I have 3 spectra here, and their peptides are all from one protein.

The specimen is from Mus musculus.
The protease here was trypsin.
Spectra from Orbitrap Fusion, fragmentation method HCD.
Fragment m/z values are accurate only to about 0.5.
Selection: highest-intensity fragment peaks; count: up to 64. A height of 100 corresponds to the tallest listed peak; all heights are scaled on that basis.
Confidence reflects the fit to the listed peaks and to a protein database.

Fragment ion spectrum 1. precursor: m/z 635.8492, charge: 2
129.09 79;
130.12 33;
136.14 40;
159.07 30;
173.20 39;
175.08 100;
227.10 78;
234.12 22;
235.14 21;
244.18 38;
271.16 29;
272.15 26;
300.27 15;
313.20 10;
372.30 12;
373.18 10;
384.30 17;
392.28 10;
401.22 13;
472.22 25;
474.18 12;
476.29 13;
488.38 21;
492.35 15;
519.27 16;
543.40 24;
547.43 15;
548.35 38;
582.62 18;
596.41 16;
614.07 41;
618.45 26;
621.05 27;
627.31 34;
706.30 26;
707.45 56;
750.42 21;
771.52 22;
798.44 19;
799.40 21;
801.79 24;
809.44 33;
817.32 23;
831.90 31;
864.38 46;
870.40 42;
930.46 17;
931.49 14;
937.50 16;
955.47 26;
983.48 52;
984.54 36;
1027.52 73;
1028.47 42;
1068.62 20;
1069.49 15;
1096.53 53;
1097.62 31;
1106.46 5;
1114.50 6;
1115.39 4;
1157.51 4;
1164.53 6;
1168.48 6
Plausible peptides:
#1 SRYGTYAALLR | 99%
Assigned peaks: 175.08 is y1 +R, 401.22 is y3 +LL, 472.22 is y4 +A, 543.40 is y5 +A, 706.30 is y6 +Y, 864.38 is y8 +GT, 1027.52 is y9 +Y, 244.18 is b2 +SR, 799.40 is b7, 870.40 is b8 +A, 983.48 is b9 +L, 492.35 is b9++, 1096.53 is b10 +L, 271.16 is y2-NH3, 384.30 is y3-NH3, 227.10 is b2-NH3, 955.47 is a9, 136.14 is imm Y, 984.54 is b9 isotope, 1028.47 is y9 isotope, 1097.62 is b10 isotope

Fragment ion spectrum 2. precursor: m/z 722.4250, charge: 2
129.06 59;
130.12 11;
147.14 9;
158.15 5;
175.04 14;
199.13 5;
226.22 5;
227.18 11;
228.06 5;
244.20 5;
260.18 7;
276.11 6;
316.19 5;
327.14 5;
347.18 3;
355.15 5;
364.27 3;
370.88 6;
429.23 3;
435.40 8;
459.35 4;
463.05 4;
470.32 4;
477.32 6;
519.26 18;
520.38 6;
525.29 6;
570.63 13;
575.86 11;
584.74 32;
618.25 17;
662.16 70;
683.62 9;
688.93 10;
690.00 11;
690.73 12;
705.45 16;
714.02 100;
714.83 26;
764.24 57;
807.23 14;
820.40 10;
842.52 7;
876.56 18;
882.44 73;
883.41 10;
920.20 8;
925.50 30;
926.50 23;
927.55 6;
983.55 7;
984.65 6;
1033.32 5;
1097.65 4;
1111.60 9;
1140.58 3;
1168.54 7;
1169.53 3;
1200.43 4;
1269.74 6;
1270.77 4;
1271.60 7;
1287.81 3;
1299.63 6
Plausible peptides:
#1 KFSRPLLPSAATR | 99%
Assigned peaks: 175.04 is y1 +R, 347.18 is y3 +AT, 925.50 is y9, 519.26 is b4, 842.52 is b7 +PLL, 1097.65 is b10 +PSA, 1269.74 is b12 +AT, 158.15 is y1-NH3, 1140.58 is a11, 575.86 is y11-H2O++ or b11-H2O++, 584.74 is y11++ or b11++, 520.38 is b4 isotope, 926.50 is y9 isotope, 1270.77 is b12 isotope

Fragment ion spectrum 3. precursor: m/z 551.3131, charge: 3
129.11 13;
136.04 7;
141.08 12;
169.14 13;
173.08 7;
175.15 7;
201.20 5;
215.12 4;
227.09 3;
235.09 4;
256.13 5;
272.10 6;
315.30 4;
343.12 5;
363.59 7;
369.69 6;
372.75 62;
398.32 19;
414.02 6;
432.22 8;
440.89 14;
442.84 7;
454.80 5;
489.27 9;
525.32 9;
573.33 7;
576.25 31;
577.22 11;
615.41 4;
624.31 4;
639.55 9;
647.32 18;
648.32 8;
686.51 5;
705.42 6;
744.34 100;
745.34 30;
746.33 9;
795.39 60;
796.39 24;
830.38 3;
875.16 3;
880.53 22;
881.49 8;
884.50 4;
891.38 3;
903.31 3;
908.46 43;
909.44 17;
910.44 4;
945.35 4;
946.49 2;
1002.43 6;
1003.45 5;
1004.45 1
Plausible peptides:
#1 ASVRPLNGLPASGGLSR | 99%
Assigned peaks: 175.15 is y1 +R, 432.22 is y4 +GLS, 489.27 is y5 +G, 576.25 is y6 +S, 647.32 is y7 +A, 744.34 is y8 +P, 372.75 is y8++, 256.13 is b5++, 624.31 is b6 +L, 369.69 is b7++ +N, 795.39 is b8 +G, 398.32 is b8++, 908.46 is b9 +L, 454.80 is b9++, 639.55 is b14++, 141.08 is b2-H2O, 573.33 is b12-H2O++, 880.53 is a9, 577.22 is y6 isotope, 648.32 is y7 isotope, 745.34 is y8 isotope, 796.39 is b8 isotope, 909.44 is b9 isotope

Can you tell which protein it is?
PH and SEC7 domain-containing protein 1 (Psd, Q5DTT2).

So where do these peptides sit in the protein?
ASVRPLNGLPASGGLSR (109-125), KFSRPLLPSAATR (885-897), SRYGTYAALLR (950-960).

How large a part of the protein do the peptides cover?
Coverage by residue: 41 of 1024 (4%).